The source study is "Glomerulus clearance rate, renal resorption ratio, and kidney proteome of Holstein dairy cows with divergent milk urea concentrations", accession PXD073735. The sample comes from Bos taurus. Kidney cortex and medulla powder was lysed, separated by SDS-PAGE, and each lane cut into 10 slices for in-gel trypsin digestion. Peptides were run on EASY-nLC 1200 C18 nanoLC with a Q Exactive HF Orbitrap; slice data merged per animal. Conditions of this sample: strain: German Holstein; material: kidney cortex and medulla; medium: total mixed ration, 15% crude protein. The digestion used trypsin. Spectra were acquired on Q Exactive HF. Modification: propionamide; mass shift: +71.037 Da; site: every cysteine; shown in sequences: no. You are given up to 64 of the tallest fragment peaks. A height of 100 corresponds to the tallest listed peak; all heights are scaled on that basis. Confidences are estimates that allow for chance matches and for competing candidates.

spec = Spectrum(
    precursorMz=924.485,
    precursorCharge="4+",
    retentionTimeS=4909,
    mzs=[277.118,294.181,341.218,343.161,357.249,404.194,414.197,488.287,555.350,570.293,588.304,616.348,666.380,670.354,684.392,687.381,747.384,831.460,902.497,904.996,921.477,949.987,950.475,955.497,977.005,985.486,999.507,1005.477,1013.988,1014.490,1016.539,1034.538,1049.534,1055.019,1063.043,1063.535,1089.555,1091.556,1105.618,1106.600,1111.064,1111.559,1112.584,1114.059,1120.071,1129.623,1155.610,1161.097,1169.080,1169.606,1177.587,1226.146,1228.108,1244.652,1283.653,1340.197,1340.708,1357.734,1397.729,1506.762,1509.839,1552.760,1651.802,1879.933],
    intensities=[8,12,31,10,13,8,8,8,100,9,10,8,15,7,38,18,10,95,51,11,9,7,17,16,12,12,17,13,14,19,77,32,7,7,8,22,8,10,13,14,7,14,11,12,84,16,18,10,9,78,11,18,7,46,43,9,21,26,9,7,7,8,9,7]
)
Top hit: LVQFQAPHLAGPHLGLESGN(deam)GGGVIDLNAFEPTLPK (very likely, 95%)
Formula: C168H260N44O50; Theoretical neutral mass: 3693.9155 Da; Share of listed intensity explained: 76%; Backbone bonds with an ion: 20 of 35; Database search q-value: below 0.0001
Interpreted peaks:
m/z 277.118: internal FE
m/z 341.218: b3
m/z 343.161: internal DLN
m/z 357.249: y3
m/z 404.194: internal QFQ
m/z 414.197: internal DLNA
m/z 488.287: b4
m/z 555.350: y5
m/z 616.348: b5
m/z 666.380: y6-H2O
m/z 670.354: b6-NH3
m/z 684.392: y6
m/z 687.381: b6
m/z 831.460: y7
m/z 902.497: y8
m/z 904.996: b17^2
m/z 955.497: b29^3
m/z 999.507: y9-NH3
m/z 1016.539: y9
m/z 1034.538: b20^2
m/z 1063.043: b21^2
m/z 1091.556: b22^2
m/z 1105.618: b10
m/z 1111.064: b23-H2O^2
m/z 1111.559: b23-NH3^2
m/z 1120.071: b23^2
m/z 1129.623: y10
m/z 1161.097: b24-NH3^2
m/z 1169.606: b24^2
m/z 1226.146: b25^2
m/z 1244.652: y11
m/z 1283.653: b26^2
m/z 1340.197: b27^2
m/z 1340.708: y12-NH3
m/z 1357.734: y12
m/z 1509.839: b14